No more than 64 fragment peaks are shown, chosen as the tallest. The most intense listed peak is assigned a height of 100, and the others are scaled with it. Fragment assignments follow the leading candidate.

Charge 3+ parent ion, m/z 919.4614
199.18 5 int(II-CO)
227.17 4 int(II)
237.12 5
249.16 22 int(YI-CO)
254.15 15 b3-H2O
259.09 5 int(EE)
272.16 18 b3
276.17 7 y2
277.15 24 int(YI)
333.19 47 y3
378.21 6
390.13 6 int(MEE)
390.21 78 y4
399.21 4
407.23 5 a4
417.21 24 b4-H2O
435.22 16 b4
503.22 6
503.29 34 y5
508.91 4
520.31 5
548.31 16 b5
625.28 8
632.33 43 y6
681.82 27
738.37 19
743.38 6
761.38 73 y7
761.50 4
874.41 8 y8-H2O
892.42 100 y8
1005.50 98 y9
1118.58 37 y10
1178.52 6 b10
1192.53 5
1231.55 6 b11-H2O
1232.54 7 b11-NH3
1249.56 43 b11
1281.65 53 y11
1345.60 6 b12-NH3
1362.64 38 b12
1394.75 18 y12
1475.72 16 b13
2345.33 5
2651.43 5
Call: AVTYIEENEEAIIYLIMEELGGTR (low); alternatively AVTYIEENEEAIIYLIMEEIGGTR (low)
Precursor neutral mass: 2755.362 Da

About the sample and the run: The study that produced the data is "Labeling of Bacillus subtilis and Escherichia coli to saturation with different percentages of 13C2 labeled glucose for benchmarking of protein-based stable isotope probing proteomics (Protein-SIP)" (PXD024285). Species in the dataset: Escherichia coli and Bacillus subtilis subsp. subtilis 6051-HGW. Sample details: strain: ATCC 6051; material: cells; medium: Bacillus minimal medium with glucose; treatment: glucose-2-13C labeling; dose: 0% 13C2 glucose (natural abundance). Peptides were generated by digestion with trypsin. Acquisition: HCD on Q Exactive Plus.